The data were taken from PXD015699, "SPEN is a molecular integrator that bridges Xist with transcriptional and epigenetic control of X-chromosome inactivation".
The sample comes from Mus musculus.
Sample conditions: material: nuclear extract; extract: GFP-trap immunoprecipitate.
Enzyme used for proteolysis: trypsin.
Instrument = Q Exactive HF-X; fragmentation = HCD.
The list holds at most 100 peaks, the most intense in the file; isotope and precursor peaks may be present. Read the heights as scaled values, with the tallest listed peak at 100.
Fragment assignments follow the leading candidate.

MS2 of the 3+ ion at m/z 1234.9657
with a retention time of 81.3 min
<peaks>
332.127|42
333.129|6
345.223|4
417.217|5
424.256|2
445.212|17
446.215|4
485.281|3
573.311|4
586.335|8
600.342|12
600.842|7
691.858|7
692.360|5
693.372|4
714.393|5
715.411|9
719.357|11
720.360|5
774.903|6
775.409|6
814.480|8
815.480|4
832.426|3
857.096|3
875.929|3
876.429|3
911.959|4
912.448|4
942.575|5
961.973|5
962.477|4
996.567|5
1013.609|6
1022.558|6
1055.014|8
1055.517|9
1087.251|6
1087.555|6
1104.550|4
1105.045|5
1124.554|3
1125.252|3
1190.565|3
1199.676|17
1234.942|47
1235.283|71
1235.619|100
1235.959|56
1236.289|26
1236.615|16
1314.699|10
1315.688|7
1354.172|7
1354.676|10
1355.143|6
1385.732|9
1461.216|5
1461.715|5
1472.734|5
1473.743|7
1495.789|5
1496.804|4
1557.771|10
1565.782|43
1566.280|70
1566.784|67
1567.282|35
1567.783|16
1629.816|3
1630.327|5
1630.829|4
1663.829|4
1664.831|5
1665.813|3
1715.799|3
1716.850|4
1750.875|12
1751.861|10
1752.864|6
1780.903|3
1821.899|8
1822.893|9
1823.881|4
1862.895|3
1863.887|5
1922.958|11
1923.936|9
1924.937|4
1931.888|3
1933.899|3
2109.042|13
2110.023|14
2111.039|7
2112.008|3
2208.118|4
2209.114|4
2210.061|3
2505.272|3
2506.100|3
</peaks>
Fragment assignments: y29 2+ 13C (1566.28), y29 2+ 13C2 (1566.78), y29 2+ (1565.78), b3 (332.13), y29 2+ 13C3 (1567.28), y11 (1199.68), b4 (445.21), y19 (2109.04), y16 (1750.88), y11 2+ (600.34), y18 (1922.96), y12 (1314.70), y25 2+ 13C (1354.68), y17 13C (1822.89), y13 (1385.73), y6 (715.41), y19 2+ 13C (1055.52), y7 (814.48), y19 2+ (1055.01), y17 (1821.90), b13 2+ (691.86), y11 2+ 13C (600.84), y25 2+ (1354.17), y9 (1013.61), b3 13C (333.13), y14 2+ 13C (775.41), y14 2+ (774.90), b9 (996.57), b14 (1495.79), b13 2+ 13C (692.36), a4 (417.22), y20 2+ 13C (1105.05), y15 13C (1664.83), y8 (942.58), y18 2+ (961.97), b4 13C (446.22), y15 (1663.83), y20 13C (2209.11), b14 13C (1496.80), y20 2+ (1104.55), y7 13C (815.48), y20 (2208.12), b5 (573.31), y17 13C2 (1823.88), y18 2+ 13C (962.48), y3 (345.22), y13 2+ (693.37), y16 2+ (875.93), y16 2+ 13C (876.43), y15 2+ (832.43), int. PLNV (424.26)
Sequence: AMELKPLNVSNNALVWTASDYADGEAKVEQLAVR
Confidence: 99%
PTMs: none
Elemental formula: C162H260N44O53S
Mass error: +0.8 ppm
Share of listed intensity explained: 51%
Bond coverage: 20 of 33
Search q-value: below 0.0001
Protein's organism: Mus musculus
Observed mass: 3701.875 Da
Residues whose order the peaks leave open: A1-E3, P6-V9, S10-A13, G24-E25, E29-L31, A32-R34